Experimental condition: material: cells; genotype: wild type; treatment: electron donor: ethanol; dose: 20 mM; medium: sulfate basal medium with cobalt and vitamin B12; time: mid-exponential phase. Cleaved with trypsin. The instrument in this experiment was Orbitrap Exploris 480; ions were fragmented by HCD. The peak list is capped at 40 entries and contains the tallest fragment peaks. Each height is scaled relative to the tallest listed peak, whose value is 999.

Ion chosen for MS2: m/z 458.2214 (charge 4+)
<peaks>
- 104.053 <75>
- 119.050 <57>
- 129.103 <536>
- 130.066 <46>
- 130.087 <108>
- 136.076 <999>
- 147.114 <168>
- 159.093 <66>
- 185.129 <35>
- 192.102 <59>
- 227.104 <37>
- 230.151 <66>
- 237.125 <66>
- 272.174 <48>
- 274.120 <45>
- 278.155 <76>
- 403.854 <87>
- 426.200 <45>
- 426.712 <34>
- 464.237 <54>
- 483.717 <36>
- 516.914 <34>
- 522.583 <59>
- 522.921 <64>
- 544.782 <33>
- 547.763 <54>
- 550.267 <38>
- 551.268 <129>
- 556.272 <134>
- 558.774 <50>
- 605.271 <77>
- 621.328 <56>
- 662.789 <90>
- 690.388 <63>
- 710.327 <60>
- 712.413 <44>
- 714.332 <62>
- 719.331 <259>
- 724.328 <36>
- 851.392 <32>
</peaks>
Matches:
#1 YTKLDDKDHYSWMK [0.99]
PTMs: none | Molecular formula: C83H120N20O25S | Precursor mass error: +6.0 ppm | Matched intensity: 86% | Cleavages seen: 13 of 13 | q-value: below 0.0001 | Source protein: Periplasmic [NiFe] hydrogenase large subunit (C3Y92_13770, A0A4V0YR16) | Order taken from the database: none
Ion assignments:
<peaks>
- 104.053 <75> M immonium
- 119.050 <57> none
- 129.103 <536> y1-H2O
- 130.066 <46> none
- 130.087 <108> y1-NH3
- 136.076 <999> Y immonium
- 147.114 <168> y1
- 159.093 <66> W immonium
- 185.129 <35> none
- 192.102 <59> none
- 227.104 <37> none
- 230.151 <66> int TK
- 237.125 <66> a2
- 272.174 <48> none
- 274.120 <45> int SW
- 278.155 <76> y2
- 403.854 <87> y9+++
- 426.200 <45> y6++
- 426.712 <34> none
- 464.237 <54> y3
- 483.717 <36> y7++
- 516.914 <34> none
- 522.583 <59> y12+++
- 522.921 <64> y12+++ 13C
- 544.782 <33> none
- 547.763 <54> y8++
- 550.267 <38> none
- 551.268 <129> y4
- 556.272 <134> y13+++
- 558.774 <50> b9++
- 605.271 <77> y9++
- 621.328 <56> b5
- 662.789 <90> y10++
- 690.388 <63> none
- 710.327 <60> y11-H2O++
- 712.413 <44> none
- 714.332 <62> y5
- 719.331 <259> y11++
- 724.328 <36> none
- 851.392 <32> y6
</peaks>